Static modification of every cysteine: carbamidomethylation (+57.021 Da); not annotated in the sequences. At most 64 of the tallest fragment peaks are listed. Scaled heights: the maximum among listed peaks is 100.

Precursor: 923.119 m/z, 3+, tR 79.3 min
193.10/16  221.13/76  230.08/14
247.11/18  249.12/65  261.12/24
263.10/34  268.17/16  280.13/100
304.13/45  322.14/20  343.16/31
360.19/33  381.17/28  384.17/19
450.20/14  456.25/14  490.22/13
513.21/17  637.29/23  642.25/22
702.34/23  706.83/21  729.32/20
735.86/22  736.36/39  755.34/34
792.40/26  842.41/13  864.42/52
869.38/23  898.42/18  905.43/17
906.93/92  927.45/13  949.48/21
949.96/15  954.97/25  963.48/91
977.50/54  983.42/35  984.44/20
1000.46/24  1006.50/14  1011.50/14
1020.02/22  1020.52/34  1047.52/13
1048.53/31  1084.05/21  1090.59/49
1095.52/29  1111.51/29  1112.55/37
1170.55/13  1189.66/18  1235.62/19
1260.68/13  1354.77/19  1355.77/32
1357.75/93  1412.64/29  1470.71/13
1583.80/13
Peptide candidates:
- M(ox)VHEELNNKPYVINDLLGAGYTFN (confidence 90%)
- MVH(ox)EELNNKPYVINDLLGAGYTFN (confidence 5%)
The peaks do not settle the modification site.
Calculated mass: 2766.3323 Da | Matched intensity: 67% | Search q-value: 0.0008
What each peak is for the first candidate: y2 at 280.13; y3 at 381.17; y7 at 729.32; y8 at 842.41; b2 at 247.11; b3 at 384.17; b4 at 513.21; b5 at 642.25; b6 at 755.34; b7 at 869.38; b8 at 983.42; b9 at 1111.51; b12 at 1470.71; b12++ at 735.86; b13 at 1583.80; b13++ at 792.40; b15++ at 906.93; b16++ at 963.48; b17++ at 1020.02; b18++ at 1048.53; b19++ at 1084.05; b20++ at 1112.55; y2-NH3 at 263.10; b9-CH4SO at 1047.52; b15-NH3++ at 898.42; b16-NH3++ at 954.97; b17-NH3++ at 1011.50; b22-H2O++ at 1235.62; int TF-CO at 221.13; int ND at 230.08; int TF at 249.12; int PY at 261.12; int GYT-H2O at 304.13; int GYT at 322.14; int IND at 343.16; int PYV at 360.19; int INDL at 456.25; int PYVIND at 702.34; b12++ isotope at 736.36; b17++ isotope at 1020.52

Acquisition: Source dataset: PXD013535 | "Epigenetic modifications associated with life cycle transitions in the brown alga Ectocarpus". Origin (species): Ectocarpus siliculosus. Recorded for this sample: strain: Ec32; material: histones from isolated nuclei; extract: acid-extracted histones, SDS-PAGE gel band, protease digest. Enzyme: trypsin. Tandem mass spectra were obtained on Q Exactive HF-X by means of HCD fragmentation.